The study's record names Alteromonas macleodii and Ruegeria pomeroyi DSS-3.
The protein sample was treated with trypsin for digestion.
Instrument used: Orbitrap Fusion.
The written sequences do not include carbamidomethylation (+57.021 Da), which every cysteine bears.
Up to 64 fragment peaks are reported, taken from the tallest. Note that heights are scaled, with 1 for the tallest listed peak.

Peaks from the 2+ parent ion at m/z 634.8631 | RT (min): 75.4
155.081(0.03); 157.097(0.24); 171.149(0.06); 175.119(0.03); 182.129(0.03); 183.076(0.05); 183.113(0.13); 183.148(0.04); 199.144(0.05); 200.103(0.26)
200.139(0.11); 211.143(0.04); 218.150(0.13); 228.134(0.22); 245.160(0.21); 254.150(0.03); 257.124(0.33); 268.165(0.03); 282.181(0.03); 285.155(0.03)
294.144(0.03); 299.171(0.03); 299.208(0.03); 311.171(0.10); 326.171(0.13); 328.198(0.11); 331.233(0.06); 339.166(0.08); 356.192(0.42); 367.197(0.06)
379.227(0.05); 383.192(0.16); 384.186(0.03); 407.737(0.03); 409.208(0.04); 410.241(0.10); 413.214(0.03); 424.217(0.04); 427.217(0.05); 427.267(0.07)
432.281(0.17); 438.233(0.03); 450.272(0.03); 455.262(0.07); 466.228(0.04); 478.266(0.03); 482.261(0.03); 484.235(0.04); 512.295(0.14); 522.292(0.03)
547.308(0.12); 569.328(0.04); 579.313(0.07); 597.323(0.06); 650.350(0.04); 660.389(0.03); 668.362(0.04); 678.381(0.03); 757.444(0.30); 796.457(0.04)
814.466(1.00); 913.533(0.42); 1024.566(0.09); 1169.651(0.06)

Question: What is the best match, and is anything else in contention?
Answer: VGAQVGPLDTIAK
Assignment confidence: 99%

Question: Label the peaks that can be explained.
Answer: 814.466 y(8), 913.533 y(9), 356.192 b(4), 257.124 internal GAQ, 757.444 y(7), 200.103 internal AQ, 157.097 b(2), 228.134 b(3), 432.281 y(4), 383.192 internal GPLD, 512.295 y(10)-18^2, 218.150 y(2), 326.171 internal PLD, 547.308 y(5), 328.198 a(4), 200.139 a(3), 1024.566 y(10)-17, 339.166 b(4)-17, 427.267 a(5), 455.262 b(5), 331.233 y(3), 1169.651 y(12), 379.227 y(7)^2, 427.217 internal PLDT, 796.457 y(8)-18, 183.148 internal PL-28, 211.143 internal PL, 285.155 internal QVG, 660.389 y(6), 155.081 internal GP, 407.737 y(8)^2, 268.165 internal GPL, 254.150 internal VGP, 438.233 b(5)-17, 299.171 internal AQV

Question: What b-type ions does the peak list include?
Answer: b2, b3, b4 and b5.